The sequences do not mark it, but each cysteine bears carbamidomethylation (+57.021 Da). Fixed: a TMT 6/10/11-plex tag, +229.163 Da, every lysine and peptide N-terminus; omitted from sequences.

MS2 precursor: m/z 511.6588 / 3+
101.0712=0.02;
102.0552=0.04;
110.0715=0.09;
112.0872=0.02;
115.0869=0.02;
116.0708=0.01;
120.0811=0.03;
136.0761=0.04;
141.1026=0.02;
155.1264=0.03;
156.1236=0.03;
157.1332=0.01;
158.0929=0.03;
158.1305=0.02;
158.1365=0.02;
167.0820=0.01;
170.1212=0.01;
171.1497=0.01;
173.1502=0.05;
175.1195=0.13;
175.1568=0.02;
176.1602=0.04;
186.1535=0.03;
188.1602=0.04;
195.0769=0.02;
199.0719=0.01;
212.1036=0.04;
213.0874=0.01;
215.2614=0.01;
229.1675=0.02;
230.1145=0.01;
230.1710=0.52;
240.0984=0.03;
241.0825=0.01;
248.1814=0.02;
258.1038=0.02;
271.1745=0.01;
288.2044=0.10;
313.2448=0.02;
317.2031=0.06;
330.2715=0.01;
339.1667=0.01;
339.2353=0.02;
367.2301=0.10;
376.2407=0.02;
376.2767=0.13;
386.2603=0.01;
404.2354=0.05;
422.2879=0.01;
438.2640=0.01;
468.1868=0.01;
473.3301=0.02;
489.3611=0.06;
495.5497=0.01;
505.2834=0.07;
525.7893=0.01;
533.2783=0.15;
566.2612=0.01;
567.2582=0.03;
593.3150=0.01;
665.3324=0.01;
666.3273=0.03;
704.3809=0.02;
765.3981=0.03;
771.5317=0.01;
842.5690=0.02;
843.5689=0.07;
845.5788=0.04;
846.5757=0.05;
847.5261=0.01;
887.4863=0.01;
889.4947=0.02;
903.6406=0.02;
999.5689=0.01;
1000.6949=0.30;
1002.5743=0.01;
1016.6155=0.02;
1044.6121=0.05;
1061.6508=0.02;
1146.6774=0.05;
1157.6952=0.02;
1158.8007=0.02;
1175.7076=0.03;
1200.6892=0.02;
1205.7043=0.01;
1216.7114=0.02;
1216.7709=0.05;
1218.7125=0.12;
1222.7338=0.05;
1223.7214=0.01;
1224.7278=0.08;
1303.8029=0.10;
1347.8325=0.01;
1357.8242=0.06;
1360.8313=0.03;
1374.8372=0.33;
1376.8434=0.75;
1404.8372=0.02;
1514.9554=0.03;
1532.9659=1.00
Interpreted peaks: y1 +K = 376.2767, y2 +L = 489.3611, y4 +GK = 903.6406, y5 +P = 1000.6949, y7 +SE = 1216.7709, b1 +S = 317.2031, b2 +S = 404.2354, b3 +E = 533.2783, b6 +PGK = 1044.6121, b7 +L = 1157.6952, a2 = 376.2407, a3 = 505.2834, a6 = 1016.6155, p = 1532.9659, immonium E = 102.0552, whole tag = 230.1710
Peptide call: SSEPGKLK
Conf.: very strong, 98%
Theoretical neutral mass: 1531.9542 Da; Error: +0.2 ppm; Taxon: Homo sapiens; Neutral mass: 1531.955 Da; Stretches of unproven order: G5-K6

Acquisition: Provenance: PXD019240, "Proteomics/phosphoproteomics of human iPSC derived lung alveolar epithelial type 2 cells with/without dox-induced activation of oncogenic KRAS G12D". The origin of the sample is Homo sapiens. Experimental condition: strain: iPSC line with NKX2-1 GFP and SFTPC tdTomato reporters; material: iPSC-derived alveolar epithelial type 2 cells; genotype: doxycycline-inducible KRAS G12D in AAVS1; extract: whole proteome; tmt mix: doxycycline vs vehicle. Proteins were proteolysed with trypsin. Recorded on Q Exactive HF-X. Peaks come from MaxQuant's processed lists, in which most multiply charged fragments are given as 1+.